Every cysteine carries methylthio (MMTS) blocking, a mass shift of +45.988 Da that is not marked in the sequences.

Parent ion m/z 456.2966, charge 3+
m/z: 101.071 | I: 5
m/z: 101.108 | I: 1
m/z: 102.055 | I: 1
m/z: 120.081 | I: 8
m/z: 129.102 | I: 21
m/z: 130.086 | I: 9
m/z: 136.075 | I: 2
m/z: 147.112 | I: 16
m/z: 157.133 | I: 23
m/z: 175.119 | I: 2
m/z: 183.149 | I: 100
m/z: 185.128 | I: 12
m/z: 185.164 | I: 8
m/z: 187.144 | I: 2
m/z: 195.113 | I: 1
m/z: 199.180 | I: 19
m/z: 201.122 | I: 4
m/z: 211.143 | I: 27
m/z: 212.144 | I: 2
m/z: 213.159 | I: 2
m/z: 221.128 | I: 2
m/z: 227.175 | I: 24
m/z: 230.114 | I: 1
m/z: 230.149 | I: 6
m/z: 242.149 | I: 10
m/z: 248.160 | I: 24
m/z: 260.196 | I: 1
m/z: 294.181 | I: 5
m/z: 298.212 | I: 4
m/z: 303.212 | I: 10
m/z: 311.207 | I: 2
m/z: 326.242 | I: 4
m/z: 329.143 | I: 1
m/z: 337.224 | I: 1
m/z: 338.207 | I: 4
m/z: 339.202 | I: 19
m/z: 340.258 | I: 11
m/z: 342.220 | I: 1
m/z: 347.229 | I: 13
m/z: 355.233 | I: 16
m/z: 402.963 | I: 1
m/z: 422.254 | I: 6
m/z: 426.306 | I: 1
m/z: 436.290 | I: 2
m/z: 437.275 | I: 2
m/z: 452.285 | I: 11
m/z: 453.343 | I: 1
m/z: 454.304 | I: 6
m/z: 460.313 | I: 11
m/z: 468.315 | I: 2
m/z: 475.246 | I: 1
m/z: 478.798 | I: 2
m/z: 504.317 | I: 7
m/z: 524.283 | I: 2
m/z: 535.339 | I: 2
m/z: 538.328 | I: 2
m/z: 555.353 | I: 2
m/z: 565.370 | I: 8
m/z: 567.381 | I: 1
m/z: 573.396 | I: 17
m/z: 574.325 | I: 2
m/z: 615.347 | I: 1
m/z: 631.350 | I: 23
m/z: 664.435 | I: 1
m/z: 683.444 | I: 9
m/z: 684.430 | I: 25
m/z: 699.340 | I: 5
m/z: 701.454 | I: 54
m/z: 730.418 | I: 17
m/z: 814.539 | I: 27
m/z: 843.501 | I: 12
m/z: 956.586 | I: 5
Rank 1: ALLLLLVGGVDKR (99%)
PTMs: none; Theoretical neutral mass: 1365.8708 Da; Precursor error: -2.0 ppm; Matched intensity: 18%; Cleavages seen: 9 of 12; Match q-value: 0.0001; Protein: DNA replication licensing factor MCM7 (MCM7, P38132); Residues: 431-443; Taxon: Saccharomyces cerevisiae; Residues the ladder does not order: A1-L2, G9-D11
Fragment ions:
| m/z | ion |
|---|---|
| 101.108 | imm(K) |
| 157.133 | a2 |
| 175.119 | y1 |
| 185.128 | b2 |
| 298.212 | b3 |
| 303.212 | y2 |
| 422.254 | y8²⁺ |
| 478.798 | y9²⁺ |
| 535.339 | y10²⁺ |
| 574.325 | y5 |
| 631.350 | y6 |
| 730.418 | y7 |
| 843.501 | y8 |
| 956.586 | y9 |

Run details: Species of origin: Saccharomyces cerevisiae. Experimental condition: material: whole cell lysate, affinity pulldown eluate; medium: YPD; time: mid-exponential phase. Proteolytic enzyme: trypsin. Instrument: Q Exactive.